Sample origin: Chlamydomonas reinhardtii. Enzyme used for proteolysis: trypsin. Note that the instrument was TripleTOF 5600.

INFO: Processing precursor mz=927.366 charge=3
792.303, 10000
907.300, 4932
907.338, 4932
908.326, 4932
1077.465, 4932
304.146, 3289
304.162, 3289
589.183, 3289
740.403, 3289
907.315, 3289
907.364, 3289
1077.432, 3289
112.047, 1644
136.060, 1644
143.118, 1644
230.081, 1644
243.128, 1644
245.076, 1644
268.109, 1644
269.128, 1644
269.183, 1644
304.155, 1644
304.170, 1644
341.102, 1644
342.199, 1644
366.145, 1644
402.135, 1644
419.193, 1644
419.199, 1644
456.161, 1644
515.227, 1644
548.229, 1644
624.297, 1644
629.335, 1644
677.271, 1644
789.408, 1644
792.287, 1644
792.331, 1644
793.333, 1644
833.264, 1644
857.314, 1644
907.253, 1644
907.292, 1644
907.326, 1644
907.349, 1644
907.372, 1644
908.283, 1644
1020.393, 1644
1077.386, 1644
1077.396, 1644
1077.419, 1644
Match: EIVGDQDEDDGGEDGGDGIDDEEDER
Posterior probability: 0.90
Chemical formula: C106H158N30O58
Backbone bonds with an ion: 9 of 25
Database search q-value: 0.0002
Organism: Chlamydomonas reinhardtii
Precursor neutral mass: 2779.076 Da
Marked peaks: [(304.16, "y2"), (342.20, "b3"), (419.19, "y3"), (548.23, "y4"), (624.30, "b6-H2O"), (677.27, "y5"), (792.30, "y6"), (907.33, "y7"), (1020.39, "y8"), (1077.43, "y9")]